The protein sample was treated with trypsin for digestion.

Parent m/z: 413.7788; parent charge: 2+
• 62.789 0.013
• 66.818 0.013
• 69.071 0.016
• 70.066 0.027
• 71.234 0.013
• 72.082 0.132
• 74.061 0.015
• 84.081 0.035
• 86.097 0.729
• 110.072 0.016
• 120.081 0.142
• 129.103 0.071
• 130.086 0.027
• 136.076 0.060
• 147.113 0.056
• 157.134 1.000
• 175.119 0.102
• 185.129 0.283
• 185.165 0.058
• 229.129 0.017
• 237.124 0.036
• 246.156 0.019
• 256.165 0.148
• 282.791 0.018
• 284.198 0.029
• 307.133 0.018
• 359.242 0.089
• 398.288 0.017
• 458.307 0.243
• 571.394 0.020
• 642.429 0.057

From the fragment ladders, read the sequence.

Precursor at m/z 413.7788 and 2+, hence neutral mass 825.543 Da.

Reading the y ions from the C-terminus, with water plus a proton (19.018) as the start:
y1 175.119: +156.101 = R
y2 246.156: +71.037 = A
y3 359.242: +113.086 = L/I
y4 458.307: +99.065 = V
y5 571.394: +113.087 = L/I
y6 642.429: +71.035 = A
Gap between the last y ion and the whole peptide (MH+): 184.12 = possibly A + L/I

Start at 1.007 (a proton) and follow the b series from the N-terminus:
b2 185.129: +184.122 = possibly A + L/I
b3 256.165: +71.036 = A

So far the sequence reads <184.122>ALVLAR, with masses in place of the unread parts. L is written for L/I.

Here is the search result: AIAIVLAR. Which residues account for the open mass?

AI weighs 184.121, for the gap of 184.122.
Total: 825.544 Da calculated, 825.543 Da from the precursor.

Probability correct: 99%
Ion assignments: 175.119 = y1 +R; 246.156 = y2 +A; 359.242 = y3 +L; 458.307 = y4 +V; 571.394 = y5 +I; 642.429 = y6 +A; 185.129 = b2 +AI; 256.165 = b3 +A; 229.129 = y2-NH3; 157.134 = a2; 284.198 = int. AIV; 72.082 = imm V; 86.097 = imm L/I